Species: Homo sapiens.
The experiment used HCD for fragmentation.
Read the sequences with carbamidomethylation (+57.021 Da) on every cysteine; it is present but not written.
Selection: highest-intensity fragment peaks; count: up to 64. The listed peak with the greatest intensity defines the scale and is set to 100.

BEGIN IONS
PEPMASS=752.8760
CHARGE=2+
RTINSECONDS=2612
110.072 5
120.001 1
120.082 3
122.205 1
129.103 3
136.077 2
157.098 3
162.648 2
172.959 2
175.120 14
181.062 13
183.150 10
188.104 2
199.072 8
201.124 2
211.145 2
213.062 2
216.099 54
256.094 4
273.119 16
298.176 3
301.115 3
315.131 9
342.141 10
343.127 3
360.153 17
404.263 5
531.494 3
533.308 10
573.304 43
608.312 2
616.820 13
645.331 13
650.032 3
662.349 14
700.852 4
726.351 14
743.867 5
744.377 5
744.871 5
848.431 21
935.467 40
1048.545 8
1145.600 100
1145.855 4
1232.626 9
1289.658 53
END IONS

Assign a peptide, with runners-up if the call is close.
SQGSPLSWEETKR
Match confidence: 0.99

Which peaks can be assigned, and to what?
y9 at 1145.600; b2 at 216.099; y11 at 1289.658; y9 2+ at 573.304; y7 at 935.467; y6 at 848.431; b4 at 360.153; b3 at 273.119; y5 at 662.349; y1 at 175.120; y10 2+ at 616.820; y11 2+ at 645.331; b4-H2O at 342.141; internal PL-CO at 183.150; y4 at 533.308; y10 at 1232.626; y8 at 1048.545; b2-NH3 at 199.072; y3 at 404.263; p-H2O 2+ at 743.867; y12-NH3 2+ at 700.852; b3-NH3 at 256.094; internal SPL at 298.176; b4-NH3 at 343.127; y10-NH3 2+ at 608.312; internal PL at 211.145; internal LS at 201.124; a2 at 188.104

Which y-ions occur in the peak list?
y1, y3, y4, y5, y6, y7, y8, y9, y10 and y11.

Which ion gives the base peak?
The ion at m/z 1145.600 is y9, corresponding to the last 9 residues (PLSWEETKR), charge 1+.